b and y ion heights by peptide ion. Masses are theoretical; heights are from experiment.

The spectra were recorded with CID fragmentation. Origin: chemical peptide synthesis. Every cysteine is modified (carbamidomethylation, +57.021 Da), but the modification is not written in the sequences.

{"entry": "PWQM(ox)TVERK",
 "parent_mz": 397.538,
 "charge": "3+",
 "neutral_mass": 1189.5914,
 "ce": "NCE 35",
 "peak_list": [[888.392,38,"b7"],[660.281,115,"b5"],[632.373,154,"y5"],[559.233,269,"b4"],[547.277,922,"y8²⁺"],[531.325,807,"y4"],[522.750,384,"b8²⁺"],[454.237,538,"y7²⁺"],[432.257,999,"y3"],[412.198,154,"b3"],[390.208,115,"y6²⁺"],[316.690,192,"y5²⁺"],[303.214,230,"y2"],[284.139,346,"b2"],[266.166,154,"y4²⁺"],[216.632,77,"y3²⁺"],[152.111,192,"y2²⁺"],[147.113,115,"y1"]]}

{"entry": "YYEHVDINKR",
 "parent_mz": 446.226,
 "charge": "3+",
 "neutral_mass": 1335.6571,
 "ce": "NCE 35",
 "peak_list": [[807.331,80,"b6"],[744.436,50,"y6"],[645.368,100,"y5"],[593.235,30,"b4"],[587.304,829,"y9²⁺"],[530.341,50,"y4"],[505.773,999,"y8²⁺"],[441.251,40,"y7²⁺"],[417.257,80,"y3"],[404.169,20,"b6²⁺"],[372.722,70,"y6²⁺"],[327.134,90,"b2"],[323.188,20,"y5²⁺"],[303.214,20,"y2"],[265.674,240,"y4²⁺"],[209.132,20,"y3²⁺"],[175.119,30,"y1"]]}

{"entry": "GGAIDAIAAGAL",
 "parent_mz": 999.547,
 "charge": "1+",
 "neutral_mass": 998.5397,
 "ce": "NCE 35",
 "peak_list": [[868.452,999,"b11"],[797.415,220,"b10"],[740.394,240,"b9"],[669.357,110,"b8"],[598.320,80,"b7"],[586.356,20,"y7"],[515.319,10,"y6"],[485.235,30,"b6"]]}